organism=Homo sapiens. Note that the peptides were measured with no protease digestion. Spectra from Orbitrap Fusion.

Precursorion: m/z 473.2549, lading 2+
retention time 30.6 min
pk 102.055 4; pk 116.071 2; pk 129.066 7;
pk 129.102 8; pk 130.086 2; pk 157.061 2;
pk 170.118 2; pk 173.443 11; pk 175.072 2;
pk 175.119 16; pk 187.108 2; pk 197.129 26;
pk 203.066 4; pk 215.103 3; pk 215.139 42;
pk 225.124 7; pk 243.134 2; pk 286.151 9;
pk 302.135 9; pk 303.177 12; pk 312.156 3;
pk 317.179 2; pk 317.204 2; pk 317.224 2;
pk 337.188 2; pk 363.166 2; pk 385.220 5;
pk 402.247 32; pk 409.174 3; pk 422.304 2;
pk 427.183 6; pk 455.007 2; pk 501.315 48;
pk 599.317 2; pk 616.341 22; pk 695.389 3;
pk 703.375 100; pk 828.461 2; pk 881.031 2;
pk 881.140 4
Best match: EISDVVQR, high
Chemical formula: C39H68N12O15
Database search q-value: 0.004
Observed mass: 944.495 Da
Peak labels: y1+ = 175.12, y2+ = 303.18, y3+ = 402.25, y4+ = 501.32, y5+ = 616.34, y6+ = 703.38, b2+ = 243.13, y2-NH3+ = 286.15, y3-NH3+ = 385.22, y5-NH3+ = 599.32, b2-H2O+ = 225.12, b3-H2O+ = 312.16, b4-H2O+ = 427.18, a1+ = 102.06, a2+ = 215.14, int(SD-CO) = 175.07, int(DV-CO) = 187.11, int(SD) = 203.07, int(DV) = 215.10, int(SDV) = 302.14